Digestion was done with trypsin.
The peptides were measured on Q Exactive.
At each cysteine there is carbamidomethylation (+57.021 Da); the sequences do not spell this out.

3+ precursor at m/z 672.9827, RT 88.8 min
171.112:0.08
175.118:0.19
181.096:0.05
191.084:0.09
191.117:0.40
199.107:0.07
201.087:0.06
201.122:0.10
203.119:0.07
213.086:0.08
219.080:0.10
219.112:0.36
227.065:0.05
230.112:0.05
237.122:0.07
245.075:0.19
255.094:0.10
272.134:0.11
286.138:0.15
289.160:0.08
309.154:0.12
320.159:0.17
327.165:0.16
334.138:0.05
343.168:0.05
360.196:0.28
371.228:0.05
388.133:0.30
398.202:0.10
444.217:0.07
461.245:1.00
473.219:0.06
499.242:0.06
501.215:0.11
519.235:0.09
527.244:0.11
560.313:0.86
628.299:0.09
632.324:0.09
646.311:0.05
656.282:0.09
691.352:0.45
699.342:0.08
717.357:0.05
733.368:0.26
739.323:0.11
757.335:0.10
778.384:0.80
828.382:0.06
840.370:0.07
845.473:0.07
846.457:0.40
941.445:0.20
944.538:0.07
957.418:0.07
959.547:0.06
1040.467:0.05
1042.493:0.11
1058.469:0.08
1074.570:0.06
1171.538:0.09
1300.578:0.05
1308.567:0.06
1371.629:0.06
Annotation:
- y1 +R, 175.118
- y2 +N, 289.160
- y3 +A, 360.196
- y4 +T, 461.245
- y5 +V, 560.313
- y6 +M, 691.352
- y7 +S, 778.384
- y8 +Y, 941.445
- y9 +T, 1042.493
- y10 +E, 1171.538
- y11 +E, 1300.578
- b2 +AF, 219.112
- b3 +T, 320.159
- b6 +PTQ, 646.311
- b7 +A, 717.357
- y2-NH3, 272.134
- y3-NH3, 343.168
- y4-NH3, 444.217
- b7-H2O, 699.342
- b8-H2O, 828.382
- b9-H2O, 957.418
- b10-H2O, 1058.469
- b12-H2O, 1308.567
- a2, 191.117
- int. TP-CO, 171.112
- int. TP-H2O, 181.096
- int. SM-CO, 191.084
- int. TP, 199.107
- int. AE, 201.087
- int. VT, 201.122
- int. SM, 219.080
- int. TQ, 230.112
- int. PTQ-H2O, 309.154
- int. PTQ, 327.165
- int. PTQA, 398.202
- int. PTQAE, 527.244
- int. PTQAEE, 656.282
ID: AFTPTQAEETYSMVTANR
Confidence: 99%
Mods: none; Calculated monoisotopic mass: 2015.9259 Da; Error: +0.2 ppm; Intensity explained: 70%; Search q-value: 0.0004; Neutral mass: 2015.926 Da; Order taken from the database: A1-F2, P4-Q6